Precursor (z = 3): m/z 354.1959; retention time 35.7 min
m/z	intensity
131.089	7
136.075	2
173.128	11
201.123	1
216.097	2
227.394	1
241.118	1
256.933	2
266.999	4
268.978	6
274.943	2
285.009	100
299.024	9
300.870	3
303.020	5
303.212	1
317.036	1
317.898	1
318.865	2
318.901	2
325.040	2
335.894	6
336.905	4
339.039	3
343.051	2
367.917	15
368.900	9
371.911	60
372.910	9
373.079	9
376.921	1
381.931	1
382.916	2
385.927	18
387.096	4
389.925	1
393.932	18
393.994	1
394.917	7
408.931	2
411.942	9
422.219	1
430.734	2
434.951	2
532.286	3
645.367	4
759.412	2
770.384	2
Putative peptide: SLTNLNDRK
Confidence: 90%
Calculated monoisotopic mass: 1059.5673 Da; Cleavages seen: 5 of 8; Protein: S1 RNA binding domain (SPD_0802, A0A0H2ZMZ1); Observed mass: 1059.566 Da
Peak labels:
- 303.212: y2
- 532.286: y4
- 645.367: y5
- 759.412: y6
- 430.734: y7(2+)
- 201.123: b2
- 422.219: y7-NH3(2+)
- 173.128: a2

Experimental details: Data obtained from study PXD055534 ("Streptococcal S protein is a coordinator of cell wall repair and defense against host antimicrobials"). The sample derives from Streptococcus pneumoniae D39. Sample details: strain: D39; material: cell lysate; medium: C+Y medium; time: exponential phase (OD600 0.2); extract: GFP-Trap pull-down. Digested with trypsin. The instrument in this experiment was Orbitrap Exploris 480.